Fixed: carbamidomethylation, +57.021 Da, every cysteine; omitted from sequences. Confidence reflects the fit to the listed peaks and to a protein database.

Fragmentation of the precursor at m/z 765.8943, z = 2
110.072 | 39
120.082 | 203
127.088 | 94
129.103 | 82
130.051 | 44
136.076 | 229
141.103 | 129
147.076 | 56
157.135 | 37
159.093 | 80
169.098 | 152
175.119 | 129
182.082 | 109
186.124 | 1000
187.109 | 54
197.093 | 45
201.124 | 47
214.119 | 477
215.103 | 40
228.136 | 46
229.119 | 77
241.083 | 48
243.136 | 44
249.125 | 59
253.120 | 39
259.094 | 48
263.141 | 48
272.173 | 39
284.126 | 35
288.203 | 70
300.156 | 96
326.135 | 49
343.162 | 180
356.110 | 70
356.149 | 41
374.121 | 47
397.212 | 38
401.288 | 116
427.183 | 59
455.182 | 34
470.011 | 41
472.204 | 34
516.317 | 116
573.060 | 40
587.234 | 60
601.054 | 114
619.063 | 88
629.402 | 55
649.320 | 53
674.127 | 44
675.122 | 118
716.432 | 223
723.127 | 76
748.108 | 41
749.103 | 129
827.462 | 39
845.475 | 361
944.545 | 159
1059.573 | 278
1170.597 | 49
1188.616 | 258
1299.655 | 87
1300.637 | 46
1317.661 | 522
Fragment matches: 175.12 is y1, 186.12 is a2, 187.11 is int DV-CO, 197.09 is b2-NH3, 201.12 is int SL, 214.12 is b2, 215.10 is int DV, 229.12 is int VE, 241.08 is int EE-H2O, 259.09 is int EE, 288.20 is y2, 326.14 is b3-NH3, 343.16 is b3, 356.11 is int EED-H2O, 374.12 is int EED, 401.29 is y3, 455.18 is b4-NH3, 472.20 is b4, 516.32 is y4, 587.23 is b5, 629.40 is y5, 716.43 is y6, 827.46 is y7-H2O, 845.48 is y7, 944.55 is y8, 1059.57 is y9, 1170.60 is y10-H2O, 1188.62 is y10, 1299.66 is y11-H2O, 1300.64 is y11-NH3, 1317.66 is y11
Likeliest peptide: NVEEDVESLDILR
Conf.: 0.99
Other contenders: nothing close
Modified residues: none; Elemental formula: C64H107N17O26; Monoisotopic mass: 1529.7573 Da; Error: +10.9 ppm; Explained intensity: 65%; Bond coverage: 11 of 12; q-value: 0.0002; Source protein: Calx-beta domain-containing protein (NEMVEDRAFT_v1g246781, A7SQL7); Taxon: Nematostella vectensis; Precursor neutral mass: 1529.774 Da; Order taken from the database: N1-V2

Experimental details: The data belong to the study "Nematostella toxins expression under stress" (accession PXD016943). The material is from Nematostella vectensis. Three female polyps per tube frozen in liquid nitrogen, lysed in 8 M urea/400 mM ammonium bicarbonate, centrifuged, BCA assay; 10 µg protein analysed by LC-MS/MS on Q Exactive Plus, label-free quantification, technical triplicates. Conditions of this sample: material: whole polyps (3 females pooled); strain: North Carolina population; treatment: control (20 °C, normal conditions). The enzyme used for digestion was trypsin. Acquired with HCD fragmentation.